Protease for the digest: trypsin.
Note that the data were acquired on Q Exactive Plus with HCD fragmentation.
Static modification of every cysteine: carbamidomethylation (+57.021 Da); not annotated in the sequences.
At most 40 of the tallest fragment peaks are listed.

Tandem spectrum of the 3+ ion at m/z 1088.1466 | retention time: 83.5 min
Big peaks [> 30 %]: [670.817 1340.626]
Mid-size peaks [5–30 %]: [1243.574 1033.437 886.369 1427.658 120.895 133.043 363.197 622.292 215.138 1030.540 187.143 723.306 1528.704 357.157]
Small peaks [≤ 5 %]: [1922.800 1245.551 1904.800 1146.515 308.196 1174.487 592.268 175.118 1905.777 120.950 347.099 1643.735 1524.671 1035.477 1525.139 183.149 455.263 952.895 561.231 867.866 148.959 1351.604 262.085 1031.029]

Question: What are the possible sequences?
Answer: LTCADSNQFHATCLDTSPPIFYMNDTSR
Assignment confidence: 0.99

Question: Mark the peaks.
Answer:
* 133.04 = immonium C(cam)
* 175.12 = y1
* 187.14 = a2
* 215.14 = b2
* 262.09 = internal TC
* 308.20 = internal PPI
* 347.10 = internal CAD
* 357.16 = b3-H2O
* 363.20 = y3
* 455.26 = internal PPIF
* 561.23 = b5
* 592.27 = y5
* 622.29 = y10^2
* 670.82 = y11^2
* 723.31 = y6
* 867.87 = b15^2
* 886.37 = y7
* 952.90 = b17-H2O^2
* 1033.44 = y8
* 1146.52 = y9
* 1174.49 = b10
* 1243.57 = y10
* 1340.63 = y11
* 1351.60 = y23^2
* 1427.66 = y12
* 1528.70 = y13
* 1643.74 = y14
* 1904.80 = b17-H2O
* 1905.78 = b17-NH3
* 1922.80 = b17